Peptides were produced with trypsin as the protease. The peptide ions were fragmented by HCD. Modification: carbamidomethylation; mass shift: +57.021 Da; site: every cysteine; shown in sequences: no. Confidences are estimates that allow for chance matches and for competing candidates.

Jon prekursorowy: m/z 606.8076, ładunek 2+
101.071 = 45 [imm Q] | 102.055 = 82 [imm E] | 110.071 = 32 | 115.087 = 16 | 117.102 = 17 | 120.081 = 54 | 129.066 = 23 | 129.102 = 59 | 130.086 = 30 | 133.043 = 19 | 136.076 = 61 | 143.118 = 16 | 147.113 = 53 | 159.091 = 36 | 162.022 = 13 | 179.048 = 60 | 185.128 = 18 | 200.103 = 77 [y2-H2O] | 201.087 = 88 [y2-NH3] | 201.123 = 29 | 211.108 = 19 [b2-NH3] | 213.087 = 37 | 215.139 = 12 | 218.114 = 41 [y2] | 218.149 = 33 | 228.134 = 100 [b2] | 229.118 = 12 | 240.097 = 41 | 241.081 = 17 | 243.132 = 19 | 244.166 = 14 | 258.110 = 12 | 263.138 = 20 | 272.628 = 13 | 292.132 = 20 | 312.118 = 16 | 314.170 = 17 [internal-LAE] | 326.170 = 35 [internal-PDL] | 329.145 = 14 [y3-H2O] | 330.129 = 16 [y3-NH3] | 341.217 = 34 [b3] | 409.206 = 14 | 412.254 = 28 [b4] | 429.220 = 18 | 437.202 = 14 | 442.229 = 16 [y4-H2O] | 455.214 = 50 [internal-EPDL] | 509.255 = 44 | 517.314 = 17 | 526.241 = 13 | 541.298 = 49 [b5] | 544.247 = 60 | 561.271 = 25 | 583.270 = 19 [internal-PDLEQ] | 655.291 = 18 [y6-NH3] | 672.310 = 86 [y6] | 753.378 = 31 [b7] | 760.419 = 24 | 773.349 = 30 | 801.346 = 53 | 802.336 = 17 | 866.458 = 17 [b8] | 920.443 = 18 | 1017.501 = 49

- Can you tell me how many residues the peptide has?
  11 residues.

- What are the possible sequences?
  - VQLAEPDLEQA	99%

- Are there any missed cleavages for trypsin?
  No.

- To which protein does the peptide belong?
  Translational activator of cytochrome c oxidase 1 (TACO1, Q9BSH4), residues 266 to 276.